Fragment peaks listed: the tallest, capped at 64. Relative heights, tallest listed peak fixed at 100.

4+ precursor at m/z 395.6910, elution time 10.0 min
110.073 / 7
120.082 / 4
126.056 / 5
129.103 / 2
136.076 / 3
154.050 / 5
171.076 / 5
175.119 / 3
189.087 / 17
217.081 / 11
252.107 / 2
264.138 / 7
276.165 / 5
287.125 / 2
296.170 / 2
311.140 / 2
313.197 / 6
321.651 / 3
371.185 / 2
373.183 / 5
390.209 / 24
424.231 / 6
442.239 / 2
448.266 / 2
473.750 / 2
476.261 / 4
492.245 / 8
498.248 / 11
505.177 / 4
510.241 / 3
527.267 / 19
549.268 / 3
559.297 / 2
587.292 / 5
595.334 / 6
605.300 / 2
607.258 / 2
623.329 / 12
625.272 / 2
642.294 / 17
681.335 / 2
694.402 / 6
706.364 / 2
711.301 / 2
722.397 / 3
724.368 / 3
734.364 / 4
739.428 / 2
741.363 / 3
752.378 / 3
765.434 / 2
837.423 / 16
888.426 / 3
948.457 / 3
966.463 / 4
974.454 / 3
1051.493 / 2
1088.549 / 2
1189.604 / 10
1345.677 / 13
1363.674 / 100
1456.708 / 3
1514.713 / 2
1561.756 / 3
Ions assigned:
1363.674 y11
390.209 y3
527.267 y4
642.294 y5
189.087 a2
1345.677 y11-H2O
217.081 b2
498.248 y12 3+
264.138 y4 2+
110.073 H immonium
313.197 internal-GVR
276.165 y2
120.082 F immonium
476.261 internal-GVRY
741.363 y6
510.241 y4-NH3
321.651 y5 2+
888.426 y7
136.076 Y immonium
175.119 y1
625.272 y5-NH3
252.107 internal-HN
1051.493 y8
371.185 y6 2+
311.140 internal-YF
442.239 internal-EGVR
Proposed sequence: SEGVRYFVDHNTR - confident
Precursor error: -12.0 ppm
Cleavages seen: 10 of 12
Protein: NEDD4-like E3 ubiquitin-protein ligase WWP2 (WWP2, O00308)
Protein positions: 456-468
Neutral mass: 1578.735 Da

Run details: The origin of the sample is Homo sapiens. Sample details: run type: fraction series; strain: IHW09004; material: HLA-homozygous B lymphoblastoid cells; medium: RPMI with 15% fetal bovine serum and sodium pyruvate; extract: HLA-DQ-bound peptides (SPVL3 antibody affinity eluate); fraction: RP-HPLC fraction 18. No protease step here; the peptides were measured undigested. Data acquired on TripleTOF 5600.